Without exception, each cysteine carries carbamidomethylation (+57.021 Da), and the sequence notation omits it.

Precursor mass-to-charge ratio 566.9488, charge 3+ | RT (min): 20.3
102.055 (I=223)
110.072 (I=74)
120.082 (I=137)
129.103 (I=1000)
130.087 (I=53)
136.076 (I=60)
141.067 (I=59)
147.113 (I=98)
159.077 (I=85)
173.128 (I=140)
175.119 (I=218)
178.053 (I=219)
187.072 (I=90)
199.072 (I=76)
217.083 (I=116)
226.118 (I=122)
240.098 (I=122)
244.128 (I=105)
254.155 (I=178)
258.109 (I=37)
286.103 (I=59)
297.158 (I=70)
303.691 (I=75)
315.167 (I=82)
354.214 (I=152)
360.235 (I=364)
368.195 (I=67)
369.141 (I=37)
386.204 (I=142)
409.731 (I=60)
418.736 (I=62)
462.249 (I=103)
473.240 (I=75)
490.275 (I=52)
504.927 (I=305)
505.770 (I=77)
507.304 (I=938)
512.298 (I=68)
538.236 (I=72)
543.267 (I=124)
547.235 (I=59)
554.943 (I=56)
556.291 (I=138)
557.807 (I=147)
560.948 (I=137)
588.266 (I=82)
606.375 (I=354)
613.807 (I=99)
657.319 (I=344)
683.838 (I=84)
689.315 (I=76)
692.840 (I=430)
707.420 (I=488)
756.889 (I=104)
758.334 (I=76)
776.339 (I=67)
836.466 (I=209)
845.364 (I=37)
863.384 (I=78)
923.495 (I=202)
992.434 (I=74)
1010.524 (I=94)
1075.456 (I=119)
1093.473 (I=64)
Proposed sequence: ADKASDTSSETVFGKR
Probability: 99%
Alternative assignments: none in contention
PTMs: none; Calculated mass: 1697.8220 Da; Bonds covered: 14 of 15; Protein: Leucine zipper protein 1 (LUZP1, Q86V48); Taxon: Homo sapiens; Stretches of unproven order: G14-K15
Marked peaks: 102.06 imm(E); 120.08 imm(F); 159.08 a_2; 175.12 y_1; 187.07 b_2; 199.07 internal DT-H2O; 217.08 internal DT; 244.13 internal DK; 254.16 y_4(2+); 297.16 b_3-H2O; 303.69 y_5(2+); 315.17 b_3; 354.21 y_6(2+); 360.24 y_3; 368.20 b_4-H2O; 386.20 b_4; 409.73 y_7-H2O(2+); 418.74 y_7(2+); 462.25 y_8(2+); 473.24 b_5; 490.28 y_4-NH3; 504.93 y_14(3+); 505.77 y_9(2+); 507.30 y_4; 538.24 b_11-H2O(2+); 543.27 y_15(3+); 547.24 b_11(2+); 556.29 y_10(2+); 560.95 parent-H2O(3+); 588.27 b_6; 606.38 y_5; 613.81 y_11(2+); 657.32 y_12(2+); 683.84 y_13-H2O(2+); 689.32 b_7; 692.84 y_13(2+); 707.42 y_6; 756.89 y_14(2+); 758.33 b_8-H2O; 776.34 b_8; 836.47 y_7; 845.36 b_9-H2O; 863.38 b_9; 923.50 y_8; 992.43 b_10; 1010.52 y_9; 1075.46 b_11-H2O; 1093.47 b_11

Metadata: The sample analysed here came from Homo sapiens. Recorded for this sample: strain: HUVEC; material: endothelial cell lysate immunoprecipitate; treatment: untreated; time: 0 min; method: nanoLC-MS/MS Q Exactive, label-free DDA. Enzyme: trypsin. Fragment ions were generated by HCD.